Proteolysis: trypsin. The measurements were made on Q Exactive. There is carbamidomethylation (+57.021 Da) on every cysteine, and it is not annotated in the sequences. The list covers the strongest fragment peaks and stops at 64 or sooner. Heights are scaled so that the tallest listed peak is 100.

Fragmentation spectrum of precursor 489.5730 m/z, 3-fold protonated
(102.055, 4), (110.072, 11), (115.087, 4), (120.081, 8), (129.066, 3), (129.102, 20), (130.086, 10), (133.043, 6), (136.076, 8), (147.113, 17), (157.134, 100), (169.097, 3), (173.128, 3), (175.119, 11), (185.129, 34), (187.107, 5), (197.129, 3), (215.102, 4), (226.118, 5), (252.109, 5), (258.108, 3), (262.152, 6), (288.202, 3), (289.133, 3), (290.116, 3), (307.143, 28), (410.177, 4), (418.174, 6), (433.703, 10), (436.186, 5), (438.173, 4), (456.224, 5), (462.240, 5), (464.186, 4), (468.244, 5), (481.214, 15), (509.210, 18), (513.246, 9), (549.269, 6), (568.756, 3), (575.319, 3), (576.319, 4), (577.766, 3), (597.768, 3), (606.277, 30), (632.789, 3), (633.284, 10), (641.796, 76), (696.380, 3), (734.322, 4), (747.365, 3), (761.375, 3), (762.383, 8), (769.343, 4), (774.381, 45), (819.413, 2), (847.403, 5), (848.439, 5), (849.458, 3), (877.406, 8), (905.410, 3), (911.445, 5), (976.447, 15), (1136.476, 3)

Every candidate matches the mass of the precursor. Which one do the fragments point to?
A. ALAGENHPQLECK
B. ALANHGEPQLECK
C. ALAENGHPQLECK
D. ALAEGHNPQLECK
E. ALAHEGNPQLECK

Select A (ALAGENHPQLECK). For the b and y ions, the match counts are 12 for A, 8 for B, 10 for C, 9 for D and 8 for E.

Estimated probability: 99%
Fragment assignments: 147.11 y1+; 307.14 y2+; 436.19 y3+; 549.27 y4+; 774.38 y6+; 911.45 y7+; 456.22 y7++; 513.25 y8++; 577.77 y9++; 606.28 y10++; 641.80 y11++; 185.13 b2+; 129.10 y1-H2O+; 130.09 y1-NH3+; 289.13 y2-H2O+; 290.12 y2-NH3+; 418.17 y3-H2O+; 568.76 y9-H2O++; 597.77 y10-NH3++; 632.79 y11-H2O++; 633.28 y11-NH3++; 157.13 a2+; 129.07 int AG; 226.12 int PQ; 252.11 int NH; 258.11 int AGE; 438.17 int GENH; 468.24 int PQLE; 102.06 imm. E; 110.07 imm. H; 133.04 imm. C(cam)